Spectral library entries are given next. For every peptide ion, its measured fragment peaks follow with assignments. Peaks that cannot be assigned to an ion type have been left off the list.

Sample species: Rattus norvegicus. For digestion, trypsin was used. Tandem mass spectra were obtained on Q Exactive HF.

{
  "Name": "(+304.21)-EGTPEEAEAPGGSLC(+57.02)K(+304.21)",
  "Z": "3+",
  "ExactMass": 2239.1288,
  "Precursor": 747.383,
  "ions": [[155.082, 69, "internal PG"], [201.087, 86, "internal EA"], [212.103, 69, "internal PGG"], [227.103, 90, "internal PE"], [299.135, 69, "internal PGGS"], [305.215, 83, "tag ion"], [356.145, 188, "internal PEE"], [434.257, 70, "b1"], [451.320, 249, "y1"], [547.301, 65, "y8++"], [564.331, 53, "a3"], [574.315, 84, "b3-H2O"], [592.326, 681, "b3"], [611.351, 439, "y2"], [671.368, 42, "b4-H2O"], [724.436, 148, "y3"], [811.467, 93, "y4"], [818.421, 357, "b5"], [919.468, 45, "a6"], [925.510, 163, "y6"], [929.452, 54, "b6-H2O"], [947.464, 416, "b6"], [1000.490, 42, "b7-H2O"], [1004.553, 97, "y7-H2O"], [1018.501, 208, "b7"], [1022.563, 999, "y7"], [1093.601, 43, "y8"], [1147.545, 279, "b8"], [1218.582, 233, "b9"]]
}
Conf.: 99%

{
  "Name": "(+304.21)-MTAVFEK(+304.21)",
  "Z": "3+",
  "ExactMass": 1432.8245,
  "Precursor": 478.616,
  "ions": [[120.081, 999, "F immonium"], [226.164, 20, "y1++"], [249.123, 103, "internal FE-CO"], [277.118, 45, "internal FE"], [305.214, 87, "tag ion"], [408.260, 27, "a1"], [436.255, 140, "b1"], [451.320, 509, "y1"], [509.308, 22, "a2"], [519.292, 165, "b2-H2O"], [537.302, 318, "b2"], [562.353, 150, "y2-H2O"], [580.365, 338, "y2"], [590.329, 99, "b3-H2O"], [608.340, 892, "b3"], [679.413, 99, "a4"], [707.408, 435, "b4"], [727.431, 247, "y3"], [854.476, 24, "b5"]]
}
Conf.: 99%